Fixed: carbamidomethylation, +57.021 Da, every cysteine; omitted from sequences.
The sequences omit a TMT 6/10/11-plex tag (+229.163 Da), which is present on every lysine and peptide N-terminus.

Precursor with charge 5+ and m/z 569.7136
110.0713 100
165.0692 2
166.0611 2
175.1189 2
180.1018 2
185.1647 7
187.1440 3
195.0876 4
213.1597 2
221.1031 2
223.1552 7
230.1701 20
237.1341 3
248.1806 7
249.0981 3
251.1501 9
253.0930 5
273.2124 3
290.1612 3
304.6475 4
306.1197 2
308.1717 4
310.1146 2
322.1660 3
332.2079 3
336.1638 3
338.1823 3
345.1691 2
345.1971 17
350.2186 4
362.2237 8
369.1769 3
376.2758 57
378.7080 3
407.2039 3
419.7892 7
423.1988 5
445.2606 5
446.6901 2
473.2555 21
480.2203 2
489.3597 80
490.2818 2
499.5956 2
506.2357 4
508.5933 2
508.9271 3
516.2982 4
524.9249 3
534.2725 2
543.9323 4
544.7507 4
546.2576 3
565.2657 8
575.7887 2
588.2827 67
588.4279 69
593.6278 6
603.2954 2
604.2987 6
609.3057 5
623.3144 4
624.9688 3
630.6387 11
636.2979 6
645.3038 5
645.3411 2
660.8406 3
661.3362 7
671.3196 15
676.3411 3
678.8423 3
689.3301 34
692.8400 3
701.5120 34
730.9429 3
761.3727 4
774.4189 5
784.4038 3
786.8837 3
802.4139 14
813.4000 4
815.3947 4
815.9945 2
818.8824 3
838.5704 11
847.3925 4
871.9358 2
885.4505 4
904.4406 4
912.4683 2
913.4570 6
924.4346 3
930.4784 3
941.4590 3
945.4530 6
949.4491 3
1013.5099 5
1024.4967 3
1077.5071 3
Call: DQDTLM(ox)QHGIHDGLTVHLVIK (secure)
Mods: oxidation on M6
Elemental formula: C119[13C]8H208N32[15N]2O37S
Calculated mass: 2843.5369 Da
Intensity explained: 78%
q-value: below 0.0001
Species: Mus musculus
What each peak is: 110.0713 [imm. H], 185.1647 [int LV-CO], 195.0876 [int HG], 213.1597 [int LV], 223.1552 [int IH-CO], 230.1701 [intact tag], 237.1341 [int VH], 251.1501 [int IH], 253.0930 [int HD], 308.1717 [int HGI], 310.1146 [int HDG], 338.1823 [int TVH], 345.1971 [b1], 350.2186 [int VHL], 376.2758 [y1], 419.7892 [y5^2], 423.1988 [int GIHD], 445.2606 [a2], 473.2555 [b2], 489.3597 [y2], 546.2576 [b12^3], 565.2657 [b13^3], 588.2827 [b3], 588.4279 [y3], 636.2979 [b9^2], 661.3362 [a4], 671.3196 [b4-H2O], 689.3301 [b4], 692.8400 [b10^2], 701.5120 [y4], 730.9429 [y11^2], 761.3727 [b11^2], 774.4189 [a5], 784.4038 [b5-H2O], 802.4139 [b5], 815.9945 [y13^2], 818.8824 [b12^2], 838.5704 [y5], 847.3925 [b13^2], 885.4505 [b6-CH4SO], 945.4530 [b15-H2O^2], 949.4491 [b6], 1013.5099 [b7-CH4SO], 1077.5071 [b7]

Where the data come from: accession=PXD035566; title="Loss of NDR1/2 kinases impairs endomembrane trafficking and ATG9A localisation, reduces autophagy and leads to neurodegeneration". The sample derives from Mus musculus. Experimental condition: strain: C57BL/6J background; material: hippocampus; time: postnatal day 20; extract: total proteome (phospho-enrichment flow-through), high-pH reversed-phase fraction; tmt mix: 5 control and 5 Ndr1/2 double knockout hippocampi; fraction: high-pH fraction 4. The peptides result from digestion with trypsin. Mass spectrometer Orbitrap Eclipse, fragmentation HCD.